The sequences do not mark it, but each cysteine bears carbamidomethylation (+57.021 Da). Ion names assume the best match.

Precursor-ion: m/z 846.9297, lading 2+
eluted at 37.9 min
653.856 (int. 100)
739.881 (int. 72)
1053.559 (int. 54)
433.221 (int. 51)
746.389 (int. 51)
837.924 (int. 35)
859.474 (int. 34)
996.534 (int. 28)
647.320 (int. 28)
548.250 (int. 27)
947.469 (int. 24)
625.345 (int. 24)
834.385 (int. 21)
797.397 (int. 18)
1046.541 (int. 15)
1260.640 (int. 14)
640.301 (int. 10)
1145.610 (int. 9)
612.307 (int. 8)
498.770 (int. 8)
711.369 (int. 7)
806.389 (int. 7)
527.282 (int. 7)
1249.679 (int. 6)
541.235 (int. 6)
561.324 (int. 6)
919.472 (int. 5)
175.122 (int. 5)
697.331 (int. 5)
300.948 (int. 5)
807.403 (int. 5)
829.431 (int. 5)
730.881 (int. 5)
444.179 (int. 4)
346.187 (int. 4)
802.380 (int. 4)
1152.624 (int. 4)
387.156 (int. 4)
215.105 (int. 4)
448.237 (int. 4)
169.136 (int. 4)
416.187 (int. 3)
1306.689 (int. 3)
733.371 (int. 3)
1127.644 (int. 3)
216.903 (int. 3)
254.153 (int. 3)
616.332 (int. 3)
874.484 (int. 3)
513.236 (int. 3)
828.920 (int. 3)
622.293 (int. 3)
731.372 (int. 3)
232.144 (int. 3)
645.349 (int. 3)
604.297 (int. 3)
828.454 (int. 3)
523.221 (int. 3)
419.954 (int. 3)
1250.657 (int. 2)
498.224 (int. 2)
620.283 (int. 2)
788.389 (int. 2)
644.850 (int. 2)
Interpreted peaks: 175.122 -> y1 +R, 232.144 -> y2 +G, 346.187 -> y3 +N, 433.221 -> y4 +S, 548.250 -> y5 +D, 647.320 -> y6 +V, 746.389 -> y7 +V, 859.474 -> y8 +I, 996.534 -> y9 +H, 498.770 -> y9++, 1053.559 -> y10 +G, 527.282 -> y10++, 1152.624 -> y11 +V, 1249.679 -> y12 +P, 625.345 -> y12++, 653.856 -> y13++ +G, 711.369 -> y14++ +D, 739.881 -> y15++ +G, 797.397 -> y16++ +D, 215.105 -> b2 +VD, 387.156 -> b4 +GD, 444.179 -> b5 +G, 541.235 -> b6 +P, 640.301 -> b7 +V, 697.331 -> b8 +G, 834.385 -> b9 +H, 947.469 -> b10 +I, 1046.541 -> b11 +V, 1145.610 -> b12 +V, 1260.640 -> b13 +D, 644.850 -> y13-H2O++, 645.349 -> y13-NH3++, 730.881 -> y15-H2O++, 731.372 -> y15-NH3++, 788.389 -> y16-H2O++, 523.221 -> b6-H2O, 622.293 -> b7-H2O, 513.236 -> a6, 612.307 -> a7, 806.389 -> a9, 919.472 -> a10, 837.924 -> precursor-H2O++, 254.153 -> internal GPV
Proposed peptide: VDGDGPVGHIVVDSNGR
Probability: 99%
Mods: none; Molecular formula: C70H113N23O26; Monoisotopic mass: 1691.8227 Da; Backbone bonds with an ion: 16 of 16; Precursor neutral mass: 1691.845 Da; Stretches of unproven order: none

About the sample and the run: Experimental condition: material: bacterial cells; medium: meat simulation medium; time: exponential growth phase. The protein sample was treated with trypsin for digestion. Note that the data were acquired on Q Exactive HF-X with HCD fragmentation.